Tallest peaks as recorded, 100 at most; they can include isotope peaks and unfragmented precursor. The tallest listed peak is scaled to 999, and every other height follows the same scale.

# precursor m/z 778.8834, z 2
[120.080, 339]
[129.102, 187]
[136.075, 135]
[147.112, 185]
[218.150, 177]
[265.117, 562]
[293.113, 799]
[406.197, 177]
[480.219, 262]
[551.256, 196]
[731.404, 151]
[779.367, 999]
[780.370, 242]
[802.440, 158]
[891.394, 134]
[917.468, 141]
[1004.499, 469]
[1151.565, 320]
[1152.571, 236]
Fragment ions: 120.080: immonium F, 129.102: y1-H2O, 136.075: immonium Y, 147.112: y1, 218.150: y2, 265.117: a2, 293.113: b2, 406.197: b3, 731.404: y7, 802.440: y8, 917.468: y9, 1004.499: y10, 1151.565: y11, 1152.571: y11 isotope
Peptide matches:
* EYIFSDAGQTNLAK, 99%
Modified residues: none
Chemical formula: C69H105N17O24
Mass error: +0.3 ppm

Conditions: Metaproteomic analysis of biological traces recovered from historical garments to identify proteins from humans, microbes and other organisms. Thirteen textile samples were analysed. Conditions of this sample: material: biological traces on historical clothing; extract: SDS-PAGE single band, trypsin digest. Cleaved with trypsin. Mass spectrometer: Orbitrap Astral.